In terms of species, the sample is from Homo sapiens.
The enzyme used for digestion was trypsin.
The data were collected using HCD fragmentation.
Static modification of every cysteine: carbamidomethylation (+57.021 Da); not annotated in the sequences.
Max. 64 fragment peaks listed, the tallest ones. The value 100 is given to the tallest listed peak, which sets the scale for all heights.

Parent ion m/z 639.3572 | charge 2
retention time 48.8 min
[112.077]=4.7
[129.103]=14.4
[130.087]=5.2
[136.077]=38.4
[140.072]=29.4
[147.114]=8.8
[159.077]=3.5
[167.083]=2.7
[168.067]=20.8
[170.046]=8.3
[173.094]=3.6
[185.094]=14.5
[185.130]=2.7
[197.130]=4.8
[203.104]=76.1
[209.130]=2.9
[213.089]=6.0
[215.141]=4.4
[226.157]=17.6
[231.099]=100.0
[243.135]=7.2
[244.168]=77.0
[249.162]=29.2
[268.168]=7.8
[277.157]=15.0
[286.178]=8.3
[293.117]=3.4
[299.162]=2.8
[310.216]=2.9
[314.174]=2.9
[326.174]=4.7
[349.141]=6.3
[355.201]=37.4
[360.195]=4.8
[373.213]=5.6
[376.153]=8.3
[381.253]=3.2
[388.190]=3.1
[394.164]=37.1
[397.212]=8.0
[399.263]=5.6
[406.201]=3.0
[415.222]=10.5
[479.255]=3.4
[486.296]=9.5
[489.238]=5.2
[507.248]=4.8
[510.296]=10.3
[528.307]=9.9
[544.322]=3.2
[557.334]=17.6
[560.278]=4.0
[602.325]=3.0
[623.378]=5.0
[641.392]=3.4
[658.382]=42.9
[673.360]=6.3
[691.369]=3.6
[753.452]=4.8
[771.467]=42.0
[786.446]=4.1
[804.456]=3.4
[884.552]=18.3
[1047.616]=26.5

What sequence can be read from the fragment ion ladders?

Given a precursor m/z of 639.3572 and a charge of 2+, the neutral mass equals 1276.700 Da.

Reading the y ions from the C-terminus, with water plus a proton (19.018) as the start:
y1 147.114: +128.096 = K
y2 244.168: +97.054 = P
y3 373.213: +129.045 = E
y4 486.296: +113.083 = L/I
y5 557.334: +71.038 = A
y6 658.382: +101.048 = T
y7 771.467: +113.085 = L/I
y8 884.552: +113.085 = L/I
y9 1047.616: +163.064 = Y
What is left from the last y ion to MH+: 230.09 = a gap consistent with E + T, or M + V

In the b series, reading runs from the N-terminus and begins at a proton (1.007):
b2 231.099: +230.092 = a gap consistent with E + T, or M + V
b3 394.164: +163.065 = Y
b4 507.248: +113.084 = L/I

Combined: {230.092}YLLTALEPK. These steps give only the mass of each gap. L = Leu or Ile.

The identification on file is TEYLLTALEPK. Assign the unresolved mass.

TE accounts for the 230.092 gap (calc. 230.090).
Peptide mass: 1276.691 Da (calculated).

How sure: 99%
Annotated peaks:
* 231.099 = b2
* 244.168 = y2
* 203.104 = a2
* 658.382 = y6
* 771.467 = y7
* 136.077 = immonium Y
* 355.201 = y3-18
* 394.164 = b3
* 249.162 = int YL-28
* 1047.616 = y9
* 884.552 = y8
* 557.334 = y5
* 226.157 = y2-18
* 277.157 = int YL
* 129.103 = y1-18
* 415.222 = int TALE
* 486.296 = y4
* 147.114 = y1
* 376.153 = b3-18
* 286.178 = int LTA
* 268.168 = int LTA-18
* 243.135 = int LE
* 213.089 = b2-18
* 373.213 = y3
* 399.263 = int LLTA
* 130.087 = y1-17
* 489.238 = b4-18
* 197.130 = int LT-18
* 753.452 = y7-18
* 507.248 = b4
* 215.141 = int LT
* 173.094 = int TA
* 479.255 = a4
* 293.117 = int EY
* 388.190 = int EYL-18
* 602.325 = b5-18
* 406.201 = int EYL
* 314.174 = int ALE
* 185.130 = int AL